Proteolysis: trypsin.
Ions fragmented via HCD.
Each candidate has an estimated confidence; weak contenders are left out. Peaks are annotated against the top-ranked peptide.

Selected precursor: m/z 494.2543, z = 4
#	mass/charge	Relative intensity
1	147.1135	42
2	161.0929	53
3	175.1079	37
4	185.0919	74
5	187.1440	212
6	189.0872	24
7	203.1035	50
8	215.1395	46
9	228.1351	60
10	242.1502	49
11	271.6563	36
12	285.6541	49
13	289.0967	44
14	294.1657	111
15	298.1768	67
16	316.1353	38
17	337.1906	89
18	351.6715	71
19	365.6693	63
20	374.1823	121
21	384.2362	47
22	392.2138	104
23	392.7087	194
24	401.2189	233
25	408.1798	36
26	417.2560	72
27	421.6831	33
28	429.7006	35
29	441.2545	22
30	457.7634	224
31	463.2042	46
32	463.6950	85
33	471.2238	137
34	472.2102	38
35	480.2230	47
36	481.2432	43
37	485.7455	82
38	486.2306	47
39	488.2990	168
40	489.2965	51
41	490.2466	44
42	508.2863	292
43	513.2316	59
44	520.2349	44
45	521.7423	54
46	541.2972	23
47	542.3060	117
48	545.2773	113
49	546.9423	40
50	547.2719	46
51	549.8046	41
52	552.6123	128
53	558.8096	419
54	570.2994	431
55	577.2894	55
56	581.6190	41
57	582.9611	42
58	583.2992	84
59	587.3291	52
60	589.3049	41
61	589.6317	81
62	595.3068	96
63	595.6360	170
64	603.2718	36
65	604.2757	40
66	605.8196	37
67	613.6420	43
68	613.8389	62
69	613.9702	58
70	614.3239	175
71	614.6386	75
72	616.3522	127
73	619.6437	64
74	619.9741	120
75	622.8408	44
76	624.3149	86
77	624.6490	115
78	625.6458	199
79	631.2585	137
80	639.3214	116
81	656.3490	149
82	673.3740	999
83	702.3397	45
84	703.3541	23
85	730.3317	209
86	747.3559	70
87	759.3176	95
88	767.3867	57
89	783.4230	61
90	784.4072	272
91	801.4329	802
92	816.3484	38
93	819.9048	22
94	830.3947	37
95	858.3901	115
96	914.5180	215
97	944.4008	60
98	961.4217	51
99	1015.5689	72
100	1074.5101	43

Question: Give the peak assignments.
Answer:
* 147.1135 = y1 +K
* 417.2560 = y3 +RN
* 488.2990 = y4 +A
* 616.3522 = y5 +Q
* 673.3740 = y6 +G
* 337.1906 = y6 2+
* 801.4329 = y7 +Q
* 401.2189 = y7 2+
* 914.5180 = y8 +I
* 457.7634 = y8 2+
* 1015.5689 = y9 +T
* 508.2863 = y9 2+
* 558.8096 = y10 2+ +T
* 622.8408 = y11 2+ +Q
* 582.9611 = y15 3+
* 625.6458 = y16 3+ +Q
* 228.1351 = b2 +VQ
* 384.2362 = b3 +R
* 441.2545 = b4 +G
* 570.2994 = b5 +E
* 285.6541 = b5 2+
* 730.3317 = b6 +C(+57.02)
* 365.6693 = b6 2+
* 858.3901 = b7 +Q
* 429.7006 = b7 2+
* 480.2230 = b8 2+ +T
* 656.3490 = y6-NH3
* 784.4072 = y7-NH3
* 392.7087 = y7-NH3 2+
* 549.8046 = y10-H2O 2+
* 613.8389 = y11-H2O 2+
* 614.3239 = y11-NH3 2+
* 521.7423 = b9-H2O 2+
* 542.3060 = a5
* 702.3397 = a6
* 830.3947 = a7
* 175.1079 = internal TT-CO
* 185.0919 = internal TT-H2O
* 187.1440 = internal TI-CO
* 203.1035 = internal TT
* 215.1395 = internal TI
* 242.1502 = internal IQ
* 289.0967 = internal C(+57.02)Q
* 583.2992 = y15 3+ 13C

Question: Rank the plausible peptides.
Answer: VQRGEC(+57.02)QTTIQGQARNK (99%)

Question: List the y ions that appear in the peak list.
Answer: y1, y3, y4, y5, y6, y7, y8, y9, y10, y11, y15 and y16.